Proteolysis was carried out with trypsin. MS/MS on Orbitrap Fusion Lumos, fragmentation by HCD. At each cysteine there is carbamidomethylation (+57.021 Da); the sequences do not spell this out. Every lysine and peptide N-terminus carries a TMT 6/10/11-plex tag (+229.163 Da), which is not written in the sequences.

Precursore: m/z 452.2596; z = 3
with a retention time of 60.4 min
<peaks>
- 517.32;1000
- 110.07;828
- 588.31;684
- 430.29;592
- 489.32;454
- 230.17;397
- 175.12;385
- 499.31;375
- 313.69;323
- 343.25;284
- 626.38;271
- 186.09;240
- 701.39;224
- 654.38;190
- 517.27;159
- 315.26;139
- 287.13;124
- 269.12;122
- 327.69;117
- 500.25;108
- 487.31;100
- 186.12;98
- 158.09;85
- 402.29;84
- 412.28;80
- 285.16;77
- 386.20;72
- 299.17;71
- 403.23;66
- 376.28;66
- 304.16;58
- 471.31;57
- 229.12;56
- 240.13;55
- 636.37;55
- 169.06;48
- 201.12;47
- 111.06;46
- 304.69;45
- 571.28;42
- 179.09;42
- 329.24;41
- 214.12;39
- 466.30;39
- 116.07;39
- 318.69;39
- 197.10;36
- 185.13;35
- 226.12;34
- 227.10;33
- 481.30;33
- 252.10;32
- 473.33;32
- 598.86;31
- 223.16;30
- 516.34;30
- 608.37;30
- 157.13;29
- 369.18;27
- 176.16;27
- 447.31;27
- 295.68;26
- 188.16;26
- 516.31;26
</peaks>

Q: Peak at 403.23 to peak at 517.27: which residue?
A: The step is 114.04; asparagine (N) has residue mass 114.04 and matches it.

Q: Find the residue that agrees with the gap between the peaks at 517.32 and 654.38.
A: They sit 137.06 apart, and that matches histidine (H) (residue mass 137.06).

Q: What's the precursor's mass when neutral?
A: Using (m/z − 1.00728) × 3, the mass is 1353.757 Da.

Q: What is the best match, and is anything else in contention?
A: {"LSSHIANVER": "99%"}

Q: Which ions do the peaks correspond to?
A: 175.12 [y1], 304.16 [y2], 403.23 [y3], 517.27 [y4], 588.31 [y5], 701.39 [y6], 343.25 [b1], 430.29 [b2], 517.32 [b3], 654.38 [b4], 327.69 [b4²⁺], 158.09 [y1-NH3], 287.13 [y2-NH3], 386.20 [y3-NH3], 500.25 [y4-NH3], 571.28 [y5-NH3], 412.28 [b2-H2O], 499.31 [b3-H2O], 636.37 [b4-H2O], 318.69 [b4-H2O²⁺], 315.26 [a1], 402.29 [a2], 489.32 [a3], 626.38 [a4], 157.13 [int IA-CO], 185.13 [int IA], 186.09 [int AN], 186.12 [int NV-CO], 201.12 [int VE-CO], 214.12 [int NV], 229.12 [int VE], 285.16 [int ANV], 299.17 [int IAN], 110.07 [H immonium], 230.17 [tag ion]

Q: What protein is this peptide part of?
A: Gelsolin (GSN, P20305), residues 400 to 409; it is shared, with other genes numbering 33.

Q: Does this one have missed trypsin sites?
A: No missed cleavages.